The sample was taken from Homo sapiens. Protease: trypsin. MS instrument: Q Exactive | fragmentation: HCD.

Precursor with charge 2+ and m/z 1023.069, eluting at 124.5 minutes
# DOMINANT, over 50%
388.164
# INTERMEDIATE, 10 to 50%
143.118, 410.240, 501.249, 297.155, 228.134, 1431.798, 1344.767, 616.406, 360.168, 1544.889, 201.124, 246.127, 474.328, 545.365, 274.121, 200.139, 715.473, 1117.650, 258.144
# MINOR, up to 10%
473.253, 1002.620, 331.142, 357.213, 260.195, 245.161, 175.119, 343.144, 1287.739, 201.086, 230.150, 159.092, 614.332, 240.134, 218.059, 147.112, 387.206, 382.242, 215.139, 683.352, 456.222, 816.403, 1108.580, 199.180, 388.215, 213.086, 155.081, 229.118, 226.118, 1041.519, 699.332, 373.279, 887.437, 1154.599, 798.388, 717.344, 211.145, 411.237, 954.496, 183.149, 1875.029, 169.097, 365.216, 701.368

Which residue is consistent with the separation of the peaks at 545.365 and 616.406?
It works out to 71.041, which fits alanine (A) (residue mass 71.037).

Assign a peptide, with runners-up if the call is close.
[Carbamidomethyl]-IGC[Carbamidomethyl]LLSGGLDSSLVAATLLK
Chance of being right: 90%
Alternative assignments: none close

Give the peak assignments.
147.112 y1 | 260.195 y2 | 373.279 y3 | 474.328 y4 | 545.365 y5 | 616.406 y6 | 715.473 y7 | 1002.620 y10 | 1117.650 y11 | 1287.739 y13 | 1344.767 y14 | 1431.798 y15 | 1544.889 y16 | 1875.029 y19 | 228.134 b2 | 388.164 b3 | 501.249 b4 | 614.332 b5 | 701.368 b6 | 683.352 b6-H2O | 143.118 a1 | 200.139 a2 | 360.168 a3 | 473.253 a4 | 201.124 int(LS) | 215.139 int(TL) | 218.059 int(GC[Carbamidomethyl]) | 229.118 int(LD) | 240.134 int(LSG-H2O) | 246.127 int(C[Carbamidomethyl]L-CO) | 258.144 int(LSG) | 274.121 int(C[Carbamidomethyl]L) | 331.142 int(GC[Carbamidomethyl]L) | 357.213 int(AATL) | 387.206 int(C[Carbamidomethyl]LL)

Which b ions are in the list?
b2, b3, b4, b5 and b6.

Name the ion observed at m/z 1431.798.
The signal at m/z 1431.798 is annotated y15: the last 15 residues (SGGLDSSLVAATLLK), charge 1+.

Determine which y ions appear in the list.
y1, y2, y3, y4, y5, y6, y7, y10, y11, y13, y14, y15, y16 and y19.